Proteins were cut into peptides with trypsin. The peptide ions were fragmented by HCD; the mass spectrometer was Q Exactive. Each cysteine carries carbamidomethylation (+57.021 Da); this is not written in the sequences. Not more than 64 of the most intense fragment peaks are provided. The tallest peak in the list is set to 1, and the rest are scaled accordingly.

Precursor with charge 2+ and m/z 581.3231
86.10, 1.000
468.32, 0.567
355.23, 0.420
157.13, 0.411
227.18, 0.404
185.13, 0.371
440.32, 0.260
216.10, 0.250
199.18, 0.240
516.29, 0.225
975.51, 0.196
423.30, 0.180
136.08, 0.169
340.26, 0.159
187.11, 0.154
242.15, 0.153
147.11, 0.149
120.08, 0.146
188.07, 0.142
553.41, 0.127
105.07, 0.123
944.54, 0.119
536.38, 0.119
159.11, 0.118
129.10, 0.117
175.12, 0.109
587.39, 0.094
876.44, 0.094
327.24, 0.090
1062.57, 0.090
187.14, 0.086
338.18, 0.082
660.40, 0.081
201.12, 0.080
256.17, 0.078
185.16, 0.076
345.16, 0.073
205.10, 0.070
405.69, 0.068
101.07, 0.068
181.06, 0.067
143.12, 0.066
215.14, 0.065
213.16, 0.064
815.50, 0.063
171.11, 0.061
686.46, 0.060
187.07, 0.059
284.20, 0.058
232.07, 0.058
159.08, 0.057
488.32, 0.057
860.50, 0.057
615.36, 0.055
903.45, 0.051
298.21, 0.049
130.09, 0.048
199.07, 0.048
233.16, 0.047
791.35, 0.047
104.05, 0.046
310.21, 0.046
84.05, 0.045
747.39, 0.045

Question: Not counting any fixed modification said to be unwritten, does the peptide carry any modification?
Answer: No reportable modification.

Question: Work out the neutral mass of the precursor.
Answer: Computed: 1160.632 Da. Method: (m/z − 1.00728) × 2.

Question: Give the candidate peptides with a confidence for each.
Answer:
  VSDSLTDLALK - near certain, 99%

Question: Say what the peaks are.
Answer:
m/z 86.10: Imm-L/I
m/z 129.10: y1-H2O
m/z 130.09: y1-NH3
m/z 147.11: y1
m/z 159.11: a2
m/z 187.11: b2
m/z 860.50: y8
m/z 1062.57: y10

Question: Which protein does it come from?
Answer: Activating signal cointegrator 1 complex subunit 3 (ASCC3, Q8N3C0), residues 2192 to 2202.

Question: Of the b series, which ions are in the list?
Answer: b2.

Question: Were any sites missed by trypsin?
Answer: No.

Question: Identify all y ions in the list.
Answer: y1, y8 and y10.